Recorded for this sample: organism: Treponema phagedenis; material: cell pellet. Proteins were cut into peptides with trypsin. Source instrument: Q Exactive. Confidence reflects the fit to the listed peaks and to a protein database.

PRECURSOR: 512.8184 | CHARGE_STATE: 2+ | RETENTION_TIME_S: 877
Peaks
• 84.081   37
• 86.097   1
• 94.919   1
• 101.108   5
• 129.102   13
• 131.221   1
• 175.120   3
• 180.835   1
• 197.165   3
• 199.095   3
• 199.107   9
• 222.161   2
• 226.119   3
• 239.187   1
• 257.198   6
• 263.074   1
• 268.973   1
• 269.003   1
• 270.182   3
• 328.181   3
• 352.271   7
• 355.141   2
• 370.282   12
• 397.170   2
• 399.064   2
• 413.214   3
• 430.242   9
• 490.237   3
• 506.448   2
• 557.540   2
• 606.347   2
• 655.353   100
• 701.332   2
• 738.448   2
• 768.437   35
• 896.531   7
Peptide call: KKLPQPSAR, 0.99
PTMs: none; Molecular formula: C45H81N15O12; Precursor error: +3.3 ppm
Fragment assignments: 84.081 (K-NH3 immonium) | 86.097 (L/I immonium) | 101.108 (a1) | 175.120 (y1) | 226.119 (int. PQ) | 239.187 (b2-H2O) | 257.198 (b2) | 328.181 (y6²⁺) | 352.271 (b3-H2O) | 370.282 (b3) | 413.214 (y4-NH3) | 430.242 (y4) | 655.353 (y6) | 768.437 (y7) | 896.531 (y8)